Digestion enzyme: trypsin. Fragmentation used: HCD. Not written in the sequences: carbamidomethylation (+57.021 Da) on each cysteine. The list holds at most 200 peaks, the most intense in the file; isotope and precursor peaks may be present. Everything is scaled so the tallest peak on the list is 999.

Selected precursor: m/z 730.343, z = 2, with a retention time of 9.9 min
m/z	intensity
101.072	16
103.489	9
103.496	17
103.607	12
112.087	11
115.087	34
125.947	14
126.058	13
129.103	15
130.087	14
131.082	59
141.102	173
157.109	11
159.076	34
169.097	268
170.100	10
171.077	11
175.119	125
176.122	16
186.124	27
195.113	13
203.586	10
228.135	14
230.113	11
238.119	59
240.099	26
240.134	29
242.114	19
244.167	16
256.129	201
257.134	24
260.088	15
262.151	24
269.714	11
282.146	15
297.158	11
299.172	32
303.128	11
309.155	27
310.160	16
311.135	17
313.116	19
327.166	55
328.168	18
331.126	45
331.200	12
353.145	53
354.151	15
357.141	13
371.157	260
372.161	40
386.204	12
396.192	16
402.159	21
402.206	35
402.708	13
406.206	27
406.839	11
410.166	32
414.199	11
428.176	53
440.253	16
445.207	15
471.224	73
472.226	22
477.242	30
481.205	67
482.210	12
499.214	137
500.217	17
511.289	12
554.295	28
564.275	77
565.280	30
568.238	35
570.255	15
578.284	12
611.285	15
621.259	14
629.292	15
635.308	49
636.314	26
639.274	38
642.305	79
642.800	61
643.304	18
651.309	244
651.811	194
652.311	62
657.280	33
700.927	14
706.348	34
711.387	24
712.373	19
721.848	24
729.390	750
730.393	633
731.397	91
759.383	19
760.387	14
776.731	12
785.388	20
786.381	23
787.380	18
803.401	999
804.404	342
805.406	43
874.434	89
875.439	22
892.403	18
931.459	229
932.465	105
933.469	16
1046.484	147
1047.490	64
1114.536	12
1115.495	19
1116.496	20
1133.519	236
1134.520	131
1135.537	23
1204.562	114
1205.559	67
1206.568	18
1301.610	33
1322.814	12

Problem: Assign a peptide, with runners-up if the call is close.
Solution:
- SAPASDGAPAASAGSSR	0.99

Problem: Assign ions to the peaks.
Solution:
- 175.119: y1
- 262.151: y2
- 406.206: y4
- 477.242: y5
- 564.275: y6
- 635.308: y7
- 706.348: y8
- 803.401: y9
- 402.206: y9 2+
- 874.434: y10
- 931.459: y11
- 1046.484: y12
- 1133.519: y13
- 1204.562: y14
- 1301.610: y15
- 651.309: y15 2+
- 159.076: b2
- 256.129: b3
- 327.166: b4
- 414.199: b5
- 657.280: b8
- 157.109: y1-H2O
- 785.388: y9-H2O
- 786.381: y9-NH3
- 1116.496: y13-NH3
- 642.305: y15-H2O 2+
- 238.119: b3-H2O
- 309.155: b4-H2O
- 396.192: b5-H2O
- 568.238: b7-H2O
- 639.274: b8-H2O
- 131.082: a2
- 228.135: a3
- 299.172: a4
- 386.204: a5
- 629.292: a8
- 141.102: int. AP-CO
- 169.097: int. AP
- 230.113: int. AAS
- 240.134: int. APA
- 260.088: int. SDG
- 297.158: int. GAPA
- 303.128: int. SAGS
- 331.126: int. ASDG
- 371.157: int. PASD
- 428.176: int. PASDG
- 499.214: int. PASDGA
- 112.087: R-NH3 immonium
- 170.100: int. AP 13C
- 176.122: y1 13C
- 257.134: b3 13C
- 328.168: b4 13C
- 372.161: int. PASD 13C
- 402.708: y9 2+ 13C
- 500.217: int. PASDGA 13C
- 565.280: y6 13C
- 636.314: y7 13C
- 642.800: y15-H2O 2+ 13C
- 643.304: y15-H2O 2+ 13C2
- 651.811: y15 2+ 13C
- 652.311: y15 2+ 13C2
- 787.380: y9-NH3 13C
- 804.404: y9 13C
- 805.406: y9 13C2
- 875.439: y10 13C
- 932.465: y11 13C
- 933.469: y11 13C2
- 1047.490: y12 13C
- 1134.520: y13 13C
- 1205.559: y14 13C
- 1206.568: y14 13C2

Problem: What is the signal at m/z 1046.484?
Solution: The ion at m/z 1046.484 is y12, corresponding to the last 12 residues (DGAPAASAGSSR), charge 1+.

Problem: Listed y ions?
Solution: y1, y2, y4, y5, y6, y7, y8, y9, y10, y11, y12, y13, y14 and y15.